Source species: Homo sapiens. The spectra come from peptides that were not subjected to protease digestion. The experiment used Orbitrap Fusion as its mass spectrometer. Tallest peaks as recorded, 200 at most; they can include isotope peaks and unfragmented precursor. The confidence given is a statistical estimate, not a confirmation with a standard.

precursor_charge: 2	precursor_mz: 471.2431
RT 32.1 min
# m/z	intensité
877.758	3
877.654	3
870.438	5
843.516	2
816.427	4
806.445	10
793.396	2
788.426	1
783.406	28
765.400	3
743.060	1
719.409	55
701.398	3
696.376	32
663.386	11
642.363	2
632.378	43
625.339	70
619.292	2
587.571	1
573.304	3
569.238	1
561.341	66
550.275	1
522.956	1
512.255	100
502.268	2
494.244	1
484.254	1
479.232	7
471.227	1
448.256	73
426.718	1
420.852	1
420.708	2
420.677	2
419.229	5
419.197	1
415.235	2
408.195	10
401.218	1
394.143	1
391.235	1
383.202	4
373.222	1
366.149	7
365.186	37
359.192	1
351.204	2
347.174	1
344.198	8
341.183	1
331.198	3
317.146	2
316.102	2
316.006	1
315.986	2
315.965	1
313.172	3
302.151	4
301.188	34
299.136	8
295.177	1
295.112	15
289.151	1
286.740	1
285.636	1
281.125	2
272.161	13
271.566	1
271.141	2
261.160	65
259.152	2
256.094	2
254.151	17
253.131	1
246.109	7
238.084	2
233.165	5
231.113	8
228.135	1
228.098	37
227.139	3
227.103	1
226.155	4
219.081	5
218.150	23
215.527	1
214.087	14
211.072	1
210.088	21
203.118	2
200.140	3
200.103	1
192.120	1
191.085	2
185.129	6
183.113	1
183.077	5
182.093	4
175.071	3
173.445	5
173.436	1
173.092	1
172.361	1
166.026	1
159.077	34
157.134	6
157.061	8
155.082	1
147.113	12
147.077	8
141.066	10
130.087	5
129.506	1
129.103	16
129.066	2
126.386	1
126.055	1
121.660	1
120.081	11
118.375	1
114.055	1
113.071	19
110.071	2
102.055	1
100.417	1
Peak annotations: 147.113 y1; 218.150 y2; 365.186 y3; 512.255 y4; 625.339 y5; 313.172 y5^2; 696.376 y6; 783.406 y7; 870.438 y8; 159.077 b2; 246.109 b3; 317.146 b4; 129.103 y1-H2O; 130.087 y1-NH3; 200.140 y2-H2O; 301.188 y3-CH4SO; 347.174 y3-H2O; 448.256 y4-CH4SO; 494.244 y4-H2O; 561.341 y5-CH4SO; 632.378 y6-CH4SO; 719.409 y7-CH4SO; 765.400 y7-H2O; 383.202 y7-H2O^2; 806.445 y8-CH4SO; 426.718 y8-H2O^2; 141.066 b2-H2O; 228.098 b3-H2O; 299.136 b4-H2O; 289.151 a4; 254.151 internal SAL-H2O; 272.161 internal SAL; 359.192 internal SSAL; 366.149 internal FM(ox)A; 408.195 internal LFM(ox); 419.229 internal SALF; 479.232 internal ALFM(ox); 120.081 imm. F
Putative peptide: ASSALFM(ox)AK (prob. 99%)
PTMs: oxidation on M7 | Calculated monoisotopic mass: 940.4688 Da | Matched intensity: 71% | Cleavages seen: 8 of 8 | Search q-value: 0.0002 | Source protein: General transcription factor IIF subunit 1 (GTF2F1, P35269) | Protein positions: 357-365 | Organism: Homo sapiens | Precursor neutral mass: 940.472 Da